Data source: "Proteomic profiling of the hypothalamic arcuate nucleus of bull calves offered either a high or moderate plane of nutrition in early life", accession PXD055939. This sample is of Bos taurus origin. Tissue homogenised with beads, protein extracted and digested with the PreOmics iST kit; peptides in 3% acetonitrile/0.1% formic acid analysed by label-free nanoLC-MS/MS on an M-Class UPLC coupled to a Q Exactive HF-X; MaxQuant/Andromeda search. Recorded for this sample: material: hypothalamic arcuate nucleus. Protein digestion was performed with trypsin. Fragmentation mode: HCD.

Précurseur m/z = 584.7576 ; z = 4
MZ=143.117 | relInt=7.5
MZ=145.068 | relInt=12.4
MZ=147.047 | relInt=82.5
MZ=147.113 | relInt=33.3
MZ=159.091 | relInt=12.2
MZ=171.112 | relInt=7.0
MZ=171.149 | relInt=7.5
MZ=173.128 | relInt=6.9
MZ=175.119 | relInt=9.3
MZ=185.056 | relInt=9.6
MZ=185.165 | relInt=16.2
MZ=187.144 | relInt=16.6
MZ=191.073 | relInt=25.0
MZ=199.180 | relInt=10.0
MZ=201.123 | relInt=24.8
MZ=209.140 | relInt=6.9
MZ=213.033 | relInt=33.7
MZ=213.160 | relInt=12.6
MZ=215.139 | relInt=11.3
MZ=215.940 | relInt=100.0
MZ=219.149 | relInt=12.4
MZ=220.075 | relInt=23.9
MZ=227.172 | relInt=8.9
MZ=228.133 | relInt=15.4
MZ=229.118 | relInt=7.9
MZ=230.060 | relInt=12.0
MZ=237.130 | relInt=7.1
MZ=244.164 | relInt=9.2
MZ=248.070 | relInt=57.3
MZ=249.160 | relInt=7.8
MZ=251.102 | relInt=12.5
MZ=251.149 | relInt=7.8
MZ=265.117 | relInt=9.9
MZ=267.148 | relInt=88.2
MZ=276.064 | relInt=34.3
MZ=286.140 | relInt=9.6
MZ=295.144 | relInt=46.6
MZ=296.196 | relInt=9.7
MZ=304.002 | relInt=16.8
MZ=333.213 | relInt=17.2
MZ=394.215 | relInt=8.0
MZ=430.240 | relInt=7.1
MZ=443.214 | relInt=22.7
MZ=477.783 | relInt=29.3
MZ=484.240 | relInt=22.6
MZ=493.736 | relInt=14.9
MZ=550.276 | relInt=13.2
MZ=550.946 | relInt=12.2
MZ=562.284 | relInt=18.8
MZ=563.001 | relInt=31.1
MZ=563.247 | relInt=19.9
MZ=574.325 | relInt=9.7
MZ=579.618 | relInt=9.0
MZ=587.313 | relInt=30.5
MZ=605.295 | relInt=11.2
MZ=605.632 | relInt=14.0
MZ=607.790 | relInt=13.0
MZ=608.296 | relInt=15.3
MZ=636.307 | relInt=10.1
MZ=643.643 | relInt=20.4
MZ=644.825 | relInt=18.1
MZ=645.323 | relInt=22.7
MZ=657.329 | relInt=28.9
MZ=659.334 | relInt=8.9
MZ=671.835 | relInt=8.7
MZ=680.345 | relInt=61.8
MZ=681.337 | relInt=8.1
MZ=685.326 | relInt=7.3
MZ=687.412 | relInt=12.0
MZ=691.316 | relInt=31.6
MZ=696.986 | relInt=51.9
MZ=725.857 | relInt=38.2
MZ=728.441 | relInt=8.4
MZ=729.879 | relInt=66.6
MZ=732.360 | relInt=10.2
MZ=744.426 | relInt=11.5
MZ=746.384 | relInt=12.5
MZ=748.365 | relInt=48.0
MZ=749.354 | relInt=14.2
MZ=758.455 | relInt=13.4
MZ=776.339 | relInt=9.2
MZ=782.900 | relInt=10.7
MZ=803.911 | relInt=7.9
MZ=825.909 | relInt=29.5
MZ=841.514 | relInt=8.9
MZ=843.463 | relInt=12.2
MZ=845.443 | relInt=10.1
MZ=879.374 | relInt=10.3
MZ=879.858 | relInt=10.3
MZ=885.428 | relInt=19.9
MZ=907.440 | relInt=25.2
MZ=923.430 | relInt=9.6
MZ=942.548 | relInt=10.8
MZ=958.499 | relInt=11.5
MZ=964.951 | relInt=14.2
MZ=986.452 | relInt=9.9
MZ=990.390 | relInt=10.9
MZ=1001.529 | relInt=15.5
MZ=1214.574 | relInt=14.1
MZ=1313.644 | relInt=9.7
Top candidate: SC[+57.0215]C[+57.0215]DYSLHVDITHWNDSVK
P(correct): 0.99
Chemical formula: C99H146N28O34S2
Calculated mass: 2334.9998 Da
Precursor mass error: +0.7 ppm
Cleavages seen: 15 of 18
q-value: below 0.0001
Source protein: DPYSL3 protein (DPYSL3, A7MBI5)
Protein's organism: Bos taurus
Measured neutral mass: 2335.001 Da
Order not fixed by the main ion series: S6-L7, N15-D16, S17-V18
Marked peaks:
147.113,y1
159.091,imm W
220.075,a2
230.060,b2-H2O
248.070,b2
333.213,y3
443.214,y7 2+
484.240,y12 3+
493.736,y8 2+
550.276,y9 2+
550.946,y14 3+
562.284,y5
563.001,y18 4+
563.247,y18 4+ M+1
605.295,y15 3+
605.632,y15 3+ M+1
607.790,y10 2+
608.296,y10 2+ M+1
643.643,y16 3+
657.329,y11 2+
696.986,y17 3+
725.857,y12 2+
748.365,y6
825.909,y14 2+
885.428,y7
907.440,y15 2+
964.951,y16 2+
986.452,y8
1214.574,y10
1313.644,y11